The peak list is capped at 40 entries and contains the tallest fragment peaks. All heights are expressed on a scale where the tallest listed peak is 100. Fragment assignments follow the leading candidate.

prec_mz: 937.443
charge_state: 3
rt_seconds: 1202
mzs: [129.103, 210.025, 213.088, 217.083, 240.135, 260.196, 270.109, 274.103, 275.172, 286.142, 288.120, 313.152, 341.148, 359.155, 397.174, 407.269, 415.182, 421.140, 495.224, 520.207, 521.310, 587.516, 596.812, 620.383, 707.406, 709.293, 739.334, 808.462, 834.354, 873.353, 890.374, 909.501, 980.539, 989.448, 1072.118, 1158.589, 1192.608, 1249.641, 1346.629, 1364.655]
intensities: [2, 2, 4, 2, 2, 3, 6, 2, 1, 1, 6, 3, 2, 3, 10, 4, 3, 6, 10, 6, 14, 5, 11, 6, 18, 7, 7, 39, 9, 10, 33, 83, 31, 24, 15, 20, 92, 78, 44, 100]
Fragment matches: 129.103 is y1-H2O, 213.088 is int PD, 217.083 is int SE, 260.196 is y2, 270.109 is int DGP, 274.103 is b3, 288.120 is int ASE, 341.148 is int GPDA, 359.155 is int ASEA, 407.269 is y3, 415.182 is int EAVD, 421.140 is b4, 520.207 is b5, 521.310 is y4, 596.812 is y11 2+, 620.383 is y5, 707.406 is y6, 808.462 is y7, 873.353 is b10-NH3, 890.374 is b10, 909.501 is y8, 980.539 is y9, 989.448 is b11, 1192.608 is y11, 1249.641 is y12, 1364.655 is y13
Candidates:
#1 SGEM(+15.99)VGQGAGVASEAVDGPDATTSVNFLK (secure, 99%)
Intensity explained: 81%
Protein: glutamine--tRNA ligase (BN1205_007070, B6KTZ0)
Position in protein: 231-259
Observed mass: 2809.307 Da
Order not fixed by the main ion series: S1-E3, G6-G10, A12-V16, P19-D20, L28-K29

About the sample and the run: Organisms in this study: Toxoplasma gondii RH and Toxoplasma gondii PRU. Anti-FLAG M2 affinity purification of HA-Flag-MORC from parasite extracts, FLAG peptide elution, optional Superose 6 size exclusion, gel bands excised, in-gel trypsin digestion, nanoLC C18 25-min gradient, Orbitrap Velos Pro (RH) or Q Exactive Plus (Pru) MS/MS. Experimental condition: genotype: HA-Flag-tagged MORC, ku80 knockout; material: parasite cell extract, affinity purified eluate gel band; treatment: anti-FLAG pull-down of MORC. Protein digestion was performed with trypsin.